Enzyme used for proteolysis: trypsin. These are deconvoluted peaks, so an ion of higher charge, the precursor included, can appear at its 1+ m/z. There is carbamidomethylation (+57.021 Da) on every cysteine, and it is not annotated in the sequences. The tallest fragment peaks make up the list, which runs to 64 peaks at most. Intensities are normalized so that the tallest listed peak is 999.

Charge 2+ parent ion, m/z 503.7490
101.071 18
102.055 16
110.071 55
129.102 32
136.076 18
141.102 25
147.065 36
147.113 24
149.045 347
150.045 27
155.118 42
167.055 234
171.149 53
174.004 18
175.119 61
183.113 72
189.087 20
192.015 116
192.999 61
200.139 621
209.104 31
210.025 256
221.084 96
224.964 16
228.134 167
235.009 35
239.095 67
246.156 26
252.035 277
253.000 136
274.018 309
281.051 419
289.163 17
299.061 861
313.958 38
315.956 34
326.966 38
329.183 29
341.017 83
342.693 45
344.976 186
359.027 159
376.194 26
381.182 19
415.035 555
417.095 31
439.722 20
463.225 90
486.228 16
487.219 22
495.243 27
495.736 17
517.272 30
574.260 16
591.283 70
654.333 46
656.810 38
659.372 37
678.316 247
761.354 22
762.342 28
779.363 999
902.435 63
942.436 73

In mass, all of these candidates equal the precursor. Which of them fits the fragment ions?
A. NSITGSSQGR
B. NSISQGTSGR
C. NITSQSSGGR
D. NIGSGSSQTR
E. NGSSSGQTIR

Which one? C, NITSQSSGGR. Matched b and y ions stand at 2 for A, 1 for B, 9 for C, 3 for D and 1 for E.

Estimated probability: 0.99
Peaks accounted for:
101.071  imm Q
175.119  y1
200.139  a2
228.134  b2
289.163  y3
329.183  b3
376.194  y4
381.182  y8-H2O²⁺
463.225  y5
574.260  y6-NH3
591.283  y6
678.316  y7
761.354  y8-H2O
762.342  y8-NH3
779.363  y8